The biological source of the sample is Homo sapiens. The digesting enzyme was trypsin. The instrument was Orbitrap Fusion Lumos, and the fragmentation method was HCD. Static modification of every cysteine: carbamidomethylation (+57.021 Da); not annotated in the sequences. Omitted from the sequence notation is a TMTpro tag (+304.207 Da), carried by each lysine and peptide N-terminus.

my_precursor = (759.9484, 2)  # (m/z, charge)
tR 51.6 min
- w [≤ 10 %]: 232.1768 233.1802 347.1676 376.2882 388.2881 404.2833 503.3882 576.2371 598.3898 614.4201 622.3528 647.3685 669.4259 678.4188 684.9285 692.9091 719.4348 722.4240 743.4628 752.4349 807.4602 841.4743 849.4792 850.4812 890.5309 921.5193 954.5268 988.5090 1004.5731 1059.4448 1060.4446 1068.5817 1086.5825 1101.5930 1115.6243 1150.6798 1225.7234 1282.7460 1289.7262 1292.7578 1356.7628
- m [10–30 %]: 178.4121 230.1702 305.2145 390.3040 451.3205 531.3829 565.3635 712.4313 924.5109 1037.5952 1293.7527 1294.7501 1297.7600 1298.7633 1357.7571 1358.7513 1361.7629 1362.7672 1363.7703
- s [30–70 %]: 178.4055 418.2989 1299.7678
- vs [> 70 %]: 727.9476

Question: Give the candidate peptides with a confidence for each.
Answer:
- ILM[+15.9949]EFNK, probability 0.99

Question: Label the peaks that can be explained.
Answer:
ion	m/z
intact tag	305.2145
a1	390.3040
b1	418.2989
y1	451.3205
a2	503.3882
b2	531.3829
y2	565.3635
b3-CH4SO	614.4201
b3	678.4188
y3	712.4313
precursor-CH4SO++	727.9476
b4-CH4SO	743.4628
b4	807.4602
y4	841.4743
b5-CH4SO	890.5309
y5-CH4SO	924.5109
b5	954.5268
y5	988.5090
b6-CH4SO	1004.5731
y6-CH4SO	1037.5952
b6	1068.5817
y6	1101.5930